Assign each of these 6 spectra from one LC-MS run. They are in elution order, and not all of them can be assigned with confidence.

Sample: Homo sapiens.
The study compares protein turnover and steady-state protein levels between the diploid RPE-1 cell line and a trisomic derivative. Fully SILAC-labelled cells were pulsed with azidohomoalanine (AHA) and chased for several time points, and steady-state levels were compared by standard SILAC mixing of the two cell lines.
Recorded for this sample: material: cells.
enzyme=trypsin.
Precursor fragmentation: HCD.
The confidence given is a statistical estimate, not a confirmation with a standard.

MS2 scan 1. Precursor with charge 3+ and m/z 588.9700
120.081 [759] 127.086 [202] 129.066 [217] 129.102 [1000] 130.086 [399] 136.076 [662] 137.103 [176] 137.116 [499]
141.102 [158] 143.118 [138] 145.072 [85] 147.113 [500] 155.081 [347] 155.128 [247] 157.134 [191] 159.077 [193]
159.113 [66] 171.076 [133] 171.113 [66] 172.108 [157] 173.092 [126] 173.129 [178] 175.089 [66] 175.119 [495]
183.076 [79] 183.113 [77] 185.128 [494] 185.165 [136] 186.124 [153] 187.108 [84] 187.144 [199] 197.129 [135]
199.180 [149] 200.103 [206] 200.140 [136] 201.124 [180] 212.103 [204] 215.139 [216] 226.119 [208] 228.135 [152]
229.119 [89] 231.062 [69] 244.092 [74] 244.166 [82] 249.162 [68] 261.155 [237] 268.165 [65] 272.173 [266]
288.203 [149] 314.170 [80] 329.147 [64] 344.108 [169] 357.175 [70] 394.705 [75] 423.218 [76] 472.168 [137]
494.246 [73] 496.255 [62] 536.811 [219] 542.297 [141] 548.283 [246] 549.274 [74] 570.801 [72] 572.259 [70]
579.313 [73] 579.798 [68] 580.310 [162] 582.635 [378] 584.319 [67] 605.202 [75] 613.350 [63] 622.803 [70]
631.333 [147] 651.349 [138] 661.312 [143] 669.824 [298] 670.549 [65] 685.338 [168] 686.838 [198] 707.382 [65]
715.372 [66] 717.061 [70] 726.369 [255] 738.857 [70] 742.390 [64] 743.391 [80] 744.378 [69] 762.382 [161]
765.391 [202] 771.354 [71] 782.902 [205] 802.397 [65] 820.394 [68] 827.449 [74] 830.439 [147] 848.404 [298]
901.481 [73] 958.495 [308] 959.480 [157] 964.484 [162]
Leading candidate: Q[Deamidated]ALLNEHGAAQEQLNK (55%); alternatively QALLNEHGAAQEQLNK as its M+1 isotope (40%)
Either deamidation, or the instrument picked a heavier isotope.
Interpreted peaks (top candidate): y(1)-18 = 129.102, y(1)-17 = 130.086, y(1) = 147.113, a(2) = 173.092, b(2)-18 = 183.076, y(2) = 261.155, b(3) = 314.170, y(10)^2 = 548.283, y(5) = 631.333, y(12)-17^2 = 661.312, y(12)^2 = 669.824, y(13)^2 = 726.369, y(14)^2 = 782.902, y(7) = 830.439, y(8) = 901.481, y(9) = 958.495

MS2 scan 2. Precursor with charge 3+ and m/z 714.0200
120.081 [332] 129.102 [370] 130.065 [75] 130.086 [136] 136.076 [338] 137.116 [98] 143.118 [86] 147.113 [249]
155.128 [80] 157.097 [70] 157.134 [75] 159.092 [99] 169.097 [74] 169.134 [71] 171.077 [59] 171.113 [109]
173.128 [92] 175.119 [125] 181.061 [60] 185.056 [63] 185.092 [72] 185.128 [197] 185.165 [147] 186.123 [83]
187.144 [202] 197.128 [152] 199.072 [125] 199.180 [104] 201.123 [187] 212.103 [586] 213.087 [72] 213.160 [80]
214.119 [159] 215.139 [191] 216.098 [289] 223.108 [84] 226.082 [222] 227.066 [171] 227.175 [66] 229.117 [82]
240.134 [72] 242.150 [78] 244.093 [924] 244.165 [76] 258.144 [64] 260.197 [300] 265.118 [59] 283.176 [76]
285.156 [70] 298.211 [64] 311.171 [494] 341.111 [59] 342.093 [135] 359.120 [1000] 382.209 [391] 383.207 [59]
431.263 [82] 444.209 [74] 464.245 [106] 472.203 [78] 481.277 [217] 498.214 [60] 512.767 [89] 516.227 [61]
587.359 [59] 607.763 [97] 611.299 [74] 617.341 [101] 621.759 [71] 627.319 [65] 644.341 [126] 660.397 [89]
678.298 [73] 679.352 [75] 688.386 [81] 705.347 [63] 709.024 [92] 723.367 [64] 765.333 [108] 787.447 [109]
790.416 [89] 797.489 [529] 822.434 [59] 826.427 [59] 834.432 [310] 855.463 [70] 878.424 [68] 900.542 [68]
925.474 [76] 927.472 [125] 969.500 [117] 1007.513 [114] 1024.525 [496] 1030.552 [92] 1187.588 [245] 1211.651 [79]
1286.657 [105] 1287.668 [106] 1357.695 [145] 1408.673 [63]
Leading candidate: NEDIPNVAVYPHNGMIDLK as its M+1 isotope (85%); alternatively none of these (15%)
Mods: none; Theoretical neutral mass: 2138.0466 Da; Share of listed intensity explained: 50%; Residues whose order the peaks leave open: N1-E2, P5-V7, N13-D17
Interpreted peaks: y(1)-18 = 129.102, y(1)-17 = 130.086, imm. Y = 136.076, y(1) = 147.113, a(2) = 216.098, b(2)-18 = 226.082, b(2)-17 = 227.066, b(2) = 244.093, y(2) = 260.197, int NVA = 285.156, int PNV = 311.171, b(3)-18 = 341.111, b(3)-17 = 342.093, b(3) = 359.120, int PNVA = 382.209, a(4) = 444.209, b(4) = 472.203, int PNVAV = 481.277, y(9)^2 = 512.767, int PNVAVY = 644.341, y(12)^2 = 679.352, y(7) = 790.416, y(15)^2 = 834.432, y(8) = 927.472, y(9) = 1024.525, y(10) = 1187.588, y(11) = 1286.657, y(11) iso1 = 1287.668, y(12) = 1357.695

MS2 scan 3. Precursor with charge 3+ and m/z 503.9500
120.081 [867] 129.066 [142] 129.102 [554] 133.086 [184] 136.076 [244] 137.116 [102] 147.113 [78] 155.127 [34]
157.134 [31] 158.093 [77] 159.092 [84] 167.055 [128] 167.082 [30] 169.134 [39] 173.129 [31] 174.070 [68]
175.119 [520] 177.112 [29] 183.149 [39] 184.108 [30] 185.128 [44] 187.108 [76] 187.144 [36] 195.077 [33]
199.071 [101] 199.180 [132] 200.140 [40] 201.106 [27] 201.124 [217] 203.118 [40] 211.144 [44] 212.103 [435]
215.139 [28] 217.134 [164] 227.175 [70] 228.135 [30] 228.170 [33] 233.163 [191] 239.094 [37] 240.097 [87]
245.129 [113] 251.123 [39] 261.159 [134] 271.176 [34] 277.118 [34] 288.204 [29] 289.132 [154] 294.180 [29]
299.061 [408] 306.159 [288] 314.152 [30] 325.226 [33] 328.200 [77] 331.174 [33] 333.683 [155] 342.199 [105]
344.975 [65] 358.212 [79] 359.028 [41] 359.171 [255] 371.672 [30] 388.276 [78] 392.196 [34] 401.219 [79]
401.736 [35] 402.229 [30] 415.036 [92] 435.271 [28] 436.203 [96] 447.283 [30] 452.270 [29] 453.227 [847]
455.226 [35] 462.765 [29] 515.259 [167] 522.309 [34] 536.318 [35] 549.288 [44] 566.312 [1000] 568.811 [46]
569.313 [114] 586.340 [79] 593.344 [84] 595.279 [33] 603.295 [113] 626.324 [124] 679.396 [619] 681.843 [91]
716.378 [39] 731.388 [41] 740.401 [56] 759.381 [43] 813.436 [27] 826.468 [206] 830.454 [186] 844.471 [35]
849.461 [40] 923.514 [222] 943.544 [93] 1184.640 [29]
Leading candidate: VKPNFPFLLFMR as its M+1 isotope (90%)
Mods: none; Theoretical neutral mass: 1507.8374 Da; Share of listed intensity explained: 62%; Residues whose order the peaks leave open: V1-K2, N4-F5
Interpreted peaks: imm. F = 120.081, y(1)-17 = 158.093, y(1) = 175.119, int PN-28 = 184.108, int LL-28 = 199.180, b(2)-17 = 211.144, int PN = 212.103, int FP-28 = 217.134, int LL = 227.175, b(2) = 228.170, int FL-28 = 233.163, int FP = 245.129, int FL = 261.159, y(2)-17 = 289.132, y(2) = 306.159, b(3) = 325.226, b(6)-17^2 = 333.683, b(6)^2 = 342.199, int PFL = 358.212, int PNF = 359.171, int FPF = 392.196, y(3)-17 = 436.203, y(3) = 453.227, y(4)-17 = 549.288, y(4) = 566.312, b(5)-17 = 569.313, b(5) = 586.340, b(10)-18^2 = 593.344, int PNFPF = 603.295, y(5) = 679.396, int PNFPFL = 716.378, b(7)-17 = 813.436, y(6) = 826.468, b(7) = 830.454, y(7) = 923.514, b(8) = 943.544, y(9) = 1184.640

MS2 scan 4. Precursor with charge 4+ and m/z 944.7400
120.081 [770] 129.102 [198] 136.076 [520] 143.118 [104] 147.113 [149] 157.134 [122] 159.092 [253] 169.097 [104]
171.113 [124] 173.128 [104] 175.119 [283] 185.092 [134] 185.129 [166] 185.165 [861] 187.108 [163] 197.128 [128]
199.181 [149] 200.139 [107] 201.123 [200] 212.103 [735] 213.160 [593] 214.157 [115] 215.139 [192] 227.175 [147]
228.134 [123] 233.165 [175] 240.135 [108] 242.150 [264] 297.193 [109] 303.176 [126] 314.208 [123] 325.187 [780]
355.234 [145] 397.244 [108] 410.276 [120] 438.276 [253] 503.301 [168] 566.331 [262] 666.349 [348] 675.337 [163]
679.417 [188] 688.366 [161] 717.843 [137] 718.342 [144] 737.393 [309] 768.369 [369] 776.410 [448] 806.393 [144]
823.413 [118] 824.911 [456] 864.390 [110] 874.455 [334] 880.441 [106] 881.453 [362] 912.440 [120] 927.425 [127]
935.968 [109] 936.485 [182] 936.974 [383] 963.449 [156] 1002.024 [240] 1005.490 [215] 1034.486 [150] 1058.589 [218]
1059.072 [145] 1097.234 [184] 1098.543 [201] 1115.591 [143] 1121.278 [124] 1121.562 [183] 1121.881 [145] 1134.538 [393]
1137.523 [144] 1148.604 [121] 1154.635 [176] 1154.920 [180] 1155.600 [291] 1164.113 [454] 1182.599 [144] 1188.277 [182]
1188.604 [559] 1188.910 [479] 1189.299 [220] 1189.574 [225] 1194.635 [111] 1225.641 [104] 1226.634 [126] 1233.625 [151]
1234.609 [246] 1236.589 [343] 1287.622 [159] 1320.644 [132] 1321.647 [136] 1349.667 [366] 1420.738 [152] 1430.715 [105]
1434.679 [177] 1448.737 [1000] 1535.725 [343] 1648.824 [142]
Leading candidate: VLTTAGSYVRDDAVPNLIQLITNSVEMHAYTVQR as its M+1 isotope (85%); alternatively none of these (15%)
Mods: none; Theoretical neutral mass: 3773.9411 Da; Share of listed intensity explained: 67%; Residues whose order the peaks leave open: V1-L2, T4-A5, G6-A13, N16-L17, I18-Q19, S24-V25, T31-V32
Interpreted peaks: imm. Y = 136.076, int AV-28 = 143.118, int SV-18 = 169.097, int AV = 171.113, int TV-28 = 173.128, y(1) = 175.119, a(2) = 185.165, int SV = 187.108, int VP = 197.128, int LI-28 = 199.181, int NL-28 = 200.139, int TV = 201.123, int PN = 212.103, b(2) = 213.160, int IQ-28 = 214.157, int LT = 215.139, int LI = 227.175, int NL = 228.134, int IQ = 242.150, y(2) = 303.176, b(3) = 314.208, int PNL = 325.187, int LIQ = 355.234, b(4)-18 = 397.244, y(4) = 503.301, int PNLIQ = 566.331, y(5) = 666.349, b(13)^2 = 675.337, int PNLIQL = 679.417, y(12)^2 = 717.843, y(12)^2 iso1 = 718.342, y(6) = 737.393, y(13)^2 = 768.369, y(20)^3 = 776.410, y(14)^2 = 824.911, y(7) = 874.455, y(15)^2 = 881.453, y(16)-18^2 = 936.485, y(16)-17^2 = 936.974, y(17)^2 = 1002.024, y(8) = 1005.490, y(29)^3 = 1097.234, y(19)^2 = 1115.591, y(9) = 1134.538, y(20)-17^2 = 1155.600, y(20)^2 = 1164.113, y(32)^3 = 1188.277, y(32)^3 iso1 = 1188.604, y(11) = 1320.644, y(11) iso1 = 1321.647, b(13) = 1349.667, a(14) = 1420.738, b(14)-18 = 1430.715, y(12) = 1434.679, b(14) = 1448.737, y(13) = 1535.725, y(14) = 1648.824

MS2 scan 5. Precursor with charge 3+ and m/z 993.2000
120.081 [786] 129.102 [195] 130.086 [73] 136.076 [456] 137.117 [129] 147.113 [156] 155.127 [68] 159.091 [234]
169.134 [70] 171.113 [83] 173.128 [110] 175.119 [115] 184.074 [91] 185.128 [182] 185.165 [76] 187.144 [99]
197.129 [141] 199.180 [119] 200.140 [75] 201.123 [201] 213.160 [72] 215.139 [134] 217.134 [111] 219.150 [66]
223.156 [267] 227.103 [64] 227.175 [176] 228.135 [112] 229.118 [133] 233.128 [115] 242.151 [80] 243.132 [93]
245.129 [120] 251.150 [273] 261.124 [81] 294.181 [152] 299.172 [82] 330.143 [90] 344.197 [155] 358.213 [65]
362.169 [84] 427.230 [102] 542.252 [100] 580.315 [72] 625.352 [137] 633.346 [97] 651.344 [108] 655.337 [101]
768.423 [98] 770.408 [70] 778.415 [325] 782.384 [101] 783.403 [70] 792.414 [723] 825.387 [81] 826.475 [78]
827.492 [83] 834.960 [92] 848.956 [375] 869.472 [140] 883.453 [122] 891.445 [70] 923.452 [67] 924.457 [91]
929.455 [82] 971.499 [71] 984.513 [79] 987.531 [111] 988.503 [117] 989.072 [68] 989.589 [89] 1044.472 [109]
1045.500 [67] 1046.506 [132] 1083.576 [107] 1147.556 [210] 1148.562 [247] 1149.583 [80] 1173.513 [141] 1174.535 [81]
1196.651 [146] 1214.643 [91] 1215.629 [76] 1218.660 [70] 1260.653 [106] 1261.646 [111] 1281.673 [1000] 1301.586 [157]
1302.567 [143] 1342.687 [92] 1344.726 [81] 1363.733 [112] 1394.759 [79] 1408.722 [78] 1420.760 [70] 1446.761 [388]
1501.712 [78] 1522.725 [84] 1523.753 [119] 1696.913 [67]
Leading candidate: SLAQEALRDVLSYHIPFLVSSIEDFK (99%)
Mods: none; Theoretical neutral mass: 2976.5597 Da; Share of listed intensity explained: 52%; Residues whose order the peaks leave open: S1-L2, A3-R8, S12-Y13, P16-L18, I22-D24
Interpreted peaks: imm. F = 120.081, y(1)-18 = 129.102, y(1)-17 = 130.086, imm. Y = 136.076, y(1) = 147.113, a(2) = 173.128, int LA = 185.128, int VL-28 = 185.165, b(2) = 201.123, int VL = 213.160, int IE-28 = 215.139, int PF-28 = 217.134, int HI-28 = 223.156, int IE = 243.132, int PF = 245.129, int HI = 251.150, y(2) = 294.181, int IPF = 358.213, b(12)-18^2 = 633.346, y(5) = 651.344, b(14)-18^2 = 783.403, b(14)^2 = 792.414, y(7) = 825.387, b(15)^2 = 848.956, b(8) = 869.472, y(15)^2 = 891.445, y(8) = 924.457, b(9) = 984.513, parent-17^3 = 987.531, b(10) = 1083.576, b(11) = 1196.651, y(11) = 1281.673, b(24)^2 = 1342.687, y(23)-18^2 = 1344.726, y(12) = 1394.759, b(13) = 1446.761, b(15) = 1696.913

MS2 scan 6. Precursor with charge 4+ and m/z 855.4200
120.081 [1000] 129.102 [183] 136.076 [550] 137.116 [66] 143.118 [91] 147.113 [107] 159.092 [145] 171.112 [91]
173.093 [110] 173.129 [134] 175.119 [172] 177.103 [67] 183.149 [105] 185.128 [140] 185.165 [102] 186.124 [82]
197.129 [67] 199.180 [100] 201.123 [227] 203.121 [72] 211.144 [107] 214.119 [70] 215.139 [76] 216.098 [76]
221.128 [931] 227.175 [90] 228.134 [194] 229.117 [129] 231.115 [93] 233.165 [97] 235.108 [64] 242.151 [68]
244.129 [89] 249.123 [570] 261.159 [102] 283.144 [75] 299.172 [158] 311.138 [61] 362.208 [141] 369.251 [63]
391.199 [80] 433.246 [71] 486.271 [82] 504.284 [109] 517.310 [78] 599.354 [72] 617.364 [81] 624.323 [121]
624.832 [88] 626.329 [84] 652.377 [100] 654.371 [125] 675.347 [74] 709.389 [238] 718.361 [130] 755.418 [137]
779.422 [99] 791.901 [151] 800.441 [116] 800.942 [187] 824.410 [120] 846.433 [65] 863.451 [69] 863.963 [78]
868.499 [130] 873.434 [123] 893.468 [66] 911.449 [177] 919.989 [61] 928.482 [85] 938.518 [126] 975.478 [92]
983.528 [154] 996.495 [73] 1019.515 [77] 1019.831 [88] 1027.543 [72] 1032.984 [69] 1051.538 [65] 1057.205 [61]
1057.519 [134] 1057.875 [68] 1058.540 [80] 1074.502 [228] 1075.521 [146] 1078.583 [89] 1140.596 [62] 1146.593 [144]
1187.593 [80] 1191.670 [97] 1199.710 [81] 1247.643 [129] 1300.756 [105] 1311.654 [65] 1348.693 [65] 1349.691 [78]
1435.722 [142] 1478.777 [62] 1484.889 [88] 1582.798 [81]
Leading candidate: TFLAMLNHVLN[Deamidated]VDGFYFSTTYDLTHTLQR (70%); alternatively TFLAMLNHVLNVDGFYFSTTYDLTHTLQR as its M+1 isotope (15%); alternatively none of these (15%)
Either deamidation, or the instrument picked a heavier isotope.
Interpreted peaks (top candidate): imm. F = 120.081, imm. Y = 136.076, y(1) = 175.119, int LA = 185.128, int LT-18 = 197.129, int LN[Deamidated]-28 = 201.123, int LT = 215.139, a(2) = 221.128, int LN = 228.134, int LN[Deamidated] = 229.117, b(2)-18 = 231.115, int FL-28 = 233.165, int FS = 235.108, int LQ = 242.151, b(2) = 249.123, int FL = 261.159, int FY-28 = 283.144, int FY = 311.138, b(3) = 362.208, b(4) = 433.246, y(4) = 517.310, y(10)^2 = 624.323, y(5) = 654.371, y(12)^2 = 718.361, y(6) = 755.418, y(13)^2 = 791.901, y(7) = 868.499, y(14)^2 = 873.434, b(8)-17 = 911.449, b(8) = 928.482, y(16)^2 = 975.478, y(8) = 983.528, y(26)^3 = 1019.831, b(9) = 1027.543, y(17)^2 = 1032.984, y(27)^3 = 1057.519, y(9) = 1146.593, y(10) = 1247.643, y(11) = 1348.693, y(11) iso1 = 1349.691, y(12) = 1435.722, y(13) = 1582.798